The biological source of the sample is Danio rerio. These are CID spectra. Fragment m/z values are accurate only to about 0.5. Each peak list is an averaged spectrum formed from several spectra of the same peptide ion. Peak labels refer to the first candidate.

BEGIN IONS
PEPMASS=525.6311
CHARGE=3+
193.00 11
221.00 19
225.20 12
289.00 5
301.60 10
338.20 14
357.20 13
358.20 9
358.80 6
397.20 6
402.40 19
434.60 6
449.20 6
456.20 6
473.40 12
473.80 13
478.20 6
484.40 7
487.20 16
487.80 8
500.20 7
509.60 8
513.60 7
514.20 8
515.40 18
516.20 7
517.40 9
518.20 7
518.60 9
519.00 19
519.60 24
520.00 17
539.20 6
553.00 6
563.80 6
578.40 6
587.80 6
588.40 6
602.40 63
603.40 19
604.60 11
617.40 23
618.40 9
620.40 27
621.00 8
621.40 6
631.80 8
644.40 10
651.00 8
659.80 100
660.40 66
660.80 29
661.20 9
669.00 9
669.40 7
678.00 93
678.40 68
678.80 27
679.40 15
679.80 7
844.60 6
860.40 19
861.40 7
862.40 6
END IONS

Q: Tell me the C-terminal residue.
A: Lysine, K.

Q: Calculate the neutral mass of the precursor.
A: By the relation M = (m/z − 1.00728) × 3, M is 1573.871 Da.

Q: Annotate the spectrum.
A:
* 221.00 = b_2
* 402.40 = y_4
* 449.20 = b_4
* 487.20 = b_9^2+
* 515.40 = y_5
* 519.60 = precursor-18^3+
* 563.80 = y_11^2+
* 602.40 = y_6
* 603.40 = y_6 isotope
* 620.40 = y_12^2+
* 678.00 = y_13^2+
* 860.40 = b_8
* 861.40 = b_8 isotope

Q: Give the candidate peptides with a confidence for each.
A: GYDLKPDAISILAAK (almost certain, 99%)

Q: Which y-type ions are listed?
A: y4, y5, y6, y11, y12 and y13.